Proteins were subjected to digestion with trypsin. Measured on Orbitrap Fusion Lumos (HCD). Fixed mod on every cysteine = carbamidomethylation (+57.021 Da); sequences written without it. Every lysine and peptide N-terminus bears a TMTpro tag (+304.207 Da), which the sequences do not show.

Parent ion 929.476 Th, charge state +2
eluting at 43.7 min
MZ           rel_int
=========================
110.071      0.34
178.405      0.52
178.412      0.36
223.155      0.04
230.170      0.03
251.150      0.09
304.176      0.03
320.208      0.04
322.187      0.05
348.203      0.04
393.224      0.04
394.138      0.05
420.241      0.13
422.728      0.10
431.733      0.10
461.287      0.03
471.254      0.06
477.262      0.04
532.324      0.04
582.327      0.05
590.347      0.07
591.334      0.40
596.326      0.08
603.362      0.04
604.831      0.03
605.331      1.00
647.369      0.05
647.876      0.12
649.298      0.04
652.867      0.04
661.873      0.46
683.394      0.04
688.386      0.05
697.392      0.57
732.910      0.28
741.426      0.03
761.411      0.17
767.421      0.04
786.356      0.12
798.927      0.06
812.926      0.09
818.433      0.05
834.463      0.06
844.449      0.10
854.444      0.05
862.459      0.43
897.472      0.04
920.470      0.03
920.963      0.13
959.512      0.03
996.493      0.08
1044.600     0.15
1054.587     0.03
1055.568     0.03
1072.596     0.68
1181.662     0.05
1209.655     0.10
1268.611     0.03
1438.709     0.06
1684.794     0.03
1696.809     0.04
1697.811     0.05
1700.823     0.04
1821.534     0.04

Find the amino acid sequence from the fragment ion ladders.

The precursor m/z of 929.476 at charge 2+ translates to a neutral mass of 1856.937 Da.

From the C-terminus, the y series, with water plus one proton (19.018) as its origin:
y? 394.138: +375.120 = an open gap
y? 649.298: +255.160 = a gap that may be R + V (this step gives no order)
y? 786.356: +137.058 = H
y? 996.493: +210.137 = a gap that may be L/I + P (this step gives no order)
y? 1268.611: +272.118 = an open gap
y? 1438.709: +170.098 = a gap that may be A + V, or G + L/I (this step gives no order)
Going from the last y ion to the whole peptide (MH+): 419.24 = D with the terminal +304.21

b series, read from the N-terminus, beginning at a proton (1.007):
b1 420.241: +419.234 = D with the terminal +304.21
b2 477.262: +57.021 = G
b3 590.347: +113.085 = L/I
b4 647.369: +57.022 = G
b5 761.411: +114.042 = N
b6 862.459: +101.048 = T
b7 959.512: +97.053 = P
b8 1072.596: +113.084 = L/I
b9 1209.655: +137.059 = H

Combined: DGLGNTPLH<gap 255.160><gap 375.120>. These steps give only the mass of each gap. Mass does not tell L from I, so L stands for either.

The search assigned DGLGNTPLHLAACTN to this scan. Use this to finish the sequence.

- LAA: calculated 255.158, observed 255.160
- C(cam)TN: calculated 375.121, observed 375.120
Its calculated mass is 1856.938 Da, and the precursor gives 1856.937.

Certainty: confident
Ion assignments: 605.331 -> b9^2, 1072.596 -> b8, 697.392 -> b11^2, 661.873 -> b10^2, 862.459 -> b6, 110.071 -> immonium H, 732.910 -> b12^2, 761.411 -> b5, 1044.600 -> a8, 420.241 -> b1, 920.963 -> precursor-NH3^2, 786.356 -> y7, 1209.655 -> b9, 844.449 -> b6-H2O, 812.926 -> b13^2, 251.150 -> LH internal, 996.493 -> y9, 596.326 -> b9-H2O^2, 590.347 -> b3, 834.463 -> a6, 1438.709 -> y14, 647.369 -> b4, 1181.662 -> a9, 854.444 -> b14-H2O^2, 394.138 -> y3, 688.386 -> b11-H2O^2, 322.187 -> HLA internal, 603.362 -> PLHLAA internal, 348.203 -> PLH internal, 477.262 -> b2, 649.298 -> y6, 652.867 -> b10-H2O^2, 393.224 -> HLAA internal, 223.155 -> LH-CO internal, 532.324 -> PLHLA internal, 1055.568 -> b8-NH3, 1054.587 -> b8-H2O, 1268.611 -> y12, 461.287 -> PLHL internal, 920.470 -> precursor-H2O^2, 959.512 -> b7